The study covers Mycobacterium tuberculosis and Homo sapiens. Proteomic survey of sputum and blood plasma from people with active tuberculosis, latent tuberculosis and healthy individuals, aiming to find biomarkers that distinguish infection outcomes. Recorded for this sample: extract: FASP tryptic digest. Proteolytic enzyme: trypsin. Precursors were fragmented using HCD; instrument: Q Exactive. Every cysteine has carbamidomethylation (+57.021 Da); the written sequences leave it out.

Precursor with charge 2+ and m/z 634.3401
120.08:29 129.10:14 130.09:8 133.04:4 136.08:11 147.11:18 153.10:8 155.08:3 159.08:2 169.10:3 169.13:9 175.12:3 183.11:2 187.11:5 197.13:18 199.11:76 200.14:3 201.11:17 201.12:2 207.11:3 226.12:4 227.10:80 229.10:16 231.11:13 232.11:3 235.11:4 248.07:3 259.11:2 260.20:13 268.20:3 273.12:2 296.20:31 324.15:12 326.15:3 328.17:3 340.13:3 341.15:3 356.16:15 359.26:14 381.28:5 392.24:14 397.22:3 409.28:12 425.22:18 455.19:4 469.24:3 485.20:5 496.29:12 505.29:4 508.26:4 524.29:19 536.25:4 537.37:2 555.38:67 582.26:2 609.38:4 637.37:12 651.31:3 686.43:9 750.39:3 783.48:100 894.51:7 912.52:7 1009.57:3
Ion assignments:
120.08  imm. F
129.10  y1-18
130.09  y1-17
147.11  y1
169.13  internal PV-28
197.13  internal PV
199.11  internal PE-28
201.11  internal PM-28
227.10  internal PE
229.10  internal PM
231.11  a2
259.11  b2
260.20  y2
296.20  internal PVV
324.15  internal PEP
326.15  internal PMP
328.17  a3
356.16  b3
359.26  y3
392.24  y7^2+
409.28  internal PVVL
425.22  internal PMPV
485.20  b4
496.29  y9-18^2+
505.29  y9^2+
524.29  internal PMPVV
555.38  y5
582.26  b5
637.37  internal PMPVVL
651.31  internal PEPMPV
686.43  y6
783.48  y7
894.51  y8-18
912.52  y8
1009.57  y9
Possible identities:
* (-17.03)-QFPEPMPVVLK, 99%
Modified residues: cyclisation to pyroglutamate on the N-terminus
Elemental formula: C61H94N12O15S
Explained intensity: 87%
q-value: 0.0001
From protein: BPI fold-containing family B member 2 (BPIFB2, Q8N4F0)
Location: 307-317
Precursor neutral mass: 1266.666 Da